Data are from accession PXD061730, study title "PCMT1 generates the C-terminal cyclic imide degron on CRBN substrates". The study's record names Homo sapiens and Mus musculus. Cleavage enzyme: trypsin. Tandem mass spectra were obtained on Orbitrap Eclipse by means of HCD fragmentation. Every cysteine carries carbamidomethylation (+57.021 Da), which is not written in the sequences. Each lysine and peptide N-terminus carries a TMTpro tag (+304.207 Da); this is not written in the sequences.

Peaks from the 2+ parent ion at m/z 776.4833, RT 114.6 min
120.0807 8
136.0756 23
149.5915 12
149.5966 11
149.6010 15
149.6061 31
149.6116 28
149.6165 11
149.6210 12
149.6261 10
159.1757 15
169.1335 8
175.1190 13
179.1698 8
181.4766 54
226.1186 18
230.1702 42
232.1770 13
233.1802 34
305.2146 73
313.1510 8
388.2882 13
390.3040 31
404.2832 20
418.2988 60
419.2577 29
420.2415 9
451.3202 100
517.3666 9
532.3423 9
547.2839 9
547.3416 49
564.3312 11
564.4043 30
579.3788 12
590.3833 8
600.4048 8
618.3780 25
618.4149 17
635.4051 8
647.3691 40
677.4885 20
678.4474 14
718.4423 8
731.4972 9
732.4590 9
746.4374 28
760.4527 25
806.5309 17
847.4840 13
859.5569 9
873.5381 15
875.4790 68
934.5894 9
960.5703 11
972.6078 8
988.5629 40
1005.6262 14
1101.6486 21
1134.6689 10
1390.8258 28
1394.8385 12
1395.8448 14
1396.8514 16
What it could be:
- IEAQELLK - 99%
Modifications: only the fixed ones; Formula: C58[13C]14H124N12[15N]4O20; Matched intensity: 47%; Bonds covered: 7 of 7; Measured neutral mass: 1550.952 Da; Order not shown by the fragments: none
Assignments:
- 451.3202: y1 +K
- 564.4043: y2 +L
- 677.4885: y3 +L
- 806.5309: y4 +E
- 934.5894: y5 +Q
- 1005.6262: y6 +A
- 1134.6689: y7 +E
- 418.2988: b1 +I
- 547.3416: b2 +E
- 618.3780: b3 +A
- 746.4374: b4 +Q
- 875.4790: b5 +E
- 988.5629: b6 +L
- 1101.6486: b7 +L
- 390.3040: a1
- 590.3833: a3
- 718.4423: a4
- 847.4840: a5
- 960.5703: a6
- 305.2146: whole tag